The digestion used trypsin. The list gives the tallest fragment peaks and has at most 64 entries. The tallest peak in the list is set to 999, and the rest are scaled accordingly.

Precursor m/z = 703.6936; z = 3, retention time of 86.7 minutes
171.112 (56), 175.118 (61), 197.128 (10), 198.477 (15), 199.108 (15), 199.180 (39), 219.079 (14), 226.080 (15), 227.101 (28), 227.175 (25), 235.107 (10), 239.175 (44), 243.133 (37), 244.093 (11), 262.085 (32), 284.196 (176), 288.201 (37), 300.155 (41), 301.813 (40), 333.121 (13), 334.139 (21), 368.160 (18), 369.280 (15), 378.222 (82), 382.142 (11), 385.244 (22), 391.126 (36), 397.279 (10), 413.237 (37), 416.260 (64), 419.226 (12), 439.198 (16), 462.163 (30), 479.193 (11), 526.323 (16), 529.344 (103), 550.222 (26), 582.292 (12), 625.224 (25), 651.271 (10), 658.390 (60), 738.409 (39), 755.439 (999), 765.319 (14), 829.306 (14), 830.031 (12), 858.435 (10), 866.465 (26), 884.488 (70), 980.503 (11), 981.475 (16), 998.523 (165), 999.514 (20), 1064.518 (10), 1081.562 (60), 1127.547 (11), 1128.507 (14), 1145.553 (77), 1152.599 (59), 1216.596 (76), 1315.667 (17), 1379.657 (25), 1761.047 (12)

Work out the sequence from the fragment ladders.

Charge 3+ and m/z 703.6936 put the neutral mass of the precursor at 2108.059 Da.

Series: y; read from: C-terminus; start: water plus a proton (19.018):
y1 175.118: +156.100 = R
y2 288.201: +113.083 = L/I
y3 416.260: +128.059 = Q
y4 529.344: +113.084 = L/I
y5 658.390: +129.046 = E
y6 755.439: +97.049 = P
y7 884.488: +129.049 = E
y8 998.523: +114.035 = N
y9 1145.553: +147.030 = M(+15.99)
y10 1216.596: +71.043 = A
y11 1379.657: +163.061 = Y
Subtracting the last y ion from MH+: 729.41 = a gap (residues unknown)

b series | from N-terminus | start H+ (1.007):
b2 171.112: +170.105 = a gap, perhaps A + V, or G + L/I
b3 284.196: +113.084 = L/I
b4 397.279: +113.083 = L/I
b5 526.323: +129.044 = E

From b 526.323, y 1379.657 and the neutral mass: 204.09 = a gap, perhaps F + G

Combined: [170.105]LLE[204.09]YAM[Oxidation]NEPELQLR. These steps give only the mass of each gap. Any L could be I.

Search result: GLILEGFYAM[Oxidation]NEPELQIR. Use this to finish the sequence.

170.105 = GL (calculated 170.106)
204.09 = GF (calculated 204.090)
Calculated mass 2108.061 Da; observed 2108.059 Da.

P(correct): 0.99
Peak identities: 755.439 (y6) | 284.196 (b3) | 998.523 (y8) | 529.344 (y4) | 378.222 (y6 2+) | 1145.553 (y9) | 1216.596 (y10) | 884.488 (y7) | 416.260 (y3) | 175.118 (y1) | 658.390 (y5) | 1081.562 (y9-CH4SO) | 1152.599 (y10-CH4SO) | 171.112 (b2) | 300.155 (internal LEG) | 199.180 (internal LI-CO) | 738.409 (y6-NH3) | 413.237 (internal ILEG) | 288.201 (y2) | 243.133 (internal LE) | 391.126 (internal M[Oxidation]NE) | 262.085 (internal M[Oxidation]N) | 462.163 (internal AM[Oxidation]NE) | 227.101 (internal EP) | 866.465 (y7-H2O) | 227.175 (internal LI) | 1379.657 (y11) | 334.139 (internal EGF) | 368.160 (internal GFY) | 1315.667 (y11-CH4SO) | 526.323 (b5) | 439.198 (internal GFYA) | 226.080 (internal NE-H2O) | 199.108 (internal EP-CO) | 219.079 (internal AM[Oxidation]) | 333.121 (internal AM[Oxidation]N) | 244.093 (internal NE) | 382.142 (internal YAM[Oxidation]) | 1127.547 (y9-H2O) | 235.107 (internal YA) | 397.279 (b4)